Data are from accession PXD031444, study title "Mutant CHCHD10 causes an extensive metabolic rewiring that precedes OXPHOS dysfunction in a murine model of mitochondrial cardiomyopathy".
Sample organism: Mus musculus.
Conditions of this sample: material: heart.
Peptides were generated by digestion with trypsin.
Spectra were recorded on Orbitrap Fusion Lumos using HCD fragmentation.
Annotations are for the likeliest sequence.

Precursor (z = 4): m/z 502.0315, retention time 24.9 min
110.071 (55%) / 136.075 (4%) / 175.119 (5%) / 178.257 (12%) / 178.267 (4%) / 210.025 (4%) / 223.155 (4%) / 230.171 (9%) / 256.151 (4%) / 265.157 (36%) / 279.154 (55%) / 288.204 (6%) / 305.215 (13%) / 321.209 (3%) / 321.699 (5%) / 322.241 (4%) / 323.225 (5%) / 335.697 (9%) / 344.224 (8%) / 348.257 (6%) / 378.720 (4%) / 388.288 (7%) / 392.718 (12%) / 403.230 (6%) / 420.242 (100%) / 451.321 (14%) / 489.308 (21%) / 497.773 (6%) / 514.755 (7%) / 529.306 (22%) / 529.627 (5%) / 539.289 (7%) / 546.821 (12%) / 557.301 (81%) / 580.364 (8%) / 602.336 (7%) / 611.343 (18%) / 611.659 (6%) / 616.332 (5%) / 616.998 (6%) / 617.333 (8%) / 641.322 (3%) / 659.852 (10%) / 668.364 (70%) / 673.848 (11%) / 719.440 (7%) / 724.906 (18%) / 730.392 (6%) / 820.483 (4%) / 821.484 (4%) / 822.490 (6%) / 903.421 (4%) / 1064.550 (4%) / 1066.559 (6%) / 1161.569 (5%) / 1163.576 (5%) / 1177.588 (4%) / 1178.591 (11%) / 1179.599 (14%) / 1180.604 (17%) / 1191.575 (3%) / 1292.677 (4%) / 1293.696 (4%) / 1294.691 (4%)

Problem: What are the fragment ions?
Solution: 451.32 is y1 +K(+304.21), 580.36 is y2 +E, 489.31 is y5++ +QLR, 546.82 is y6++ +D, 611.34 is y7++ +E, 668.36 is y8++ +N, 724.91 is y9++ +L, 420.24 is b1 +(+304.21)-D, 557.30 is b2 +H, 279.15 is b2++, 335.70 is b3++ +L, 392.72 is b4++ +N, 514.76 is b6++ +ED, 719.44 is y3-NH3, 602.34 is y7-H2O++, 659.85 is y8-NH3++, 539.29 is b2-H2O, 529.31 is a2, 497.77 is p-NH3++++, 110.07 is imm H, 305.22 is intact tag

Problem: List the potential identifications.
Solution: (+304.21)-DHLNEDQLREK(+304.21)
Assignment confidence: high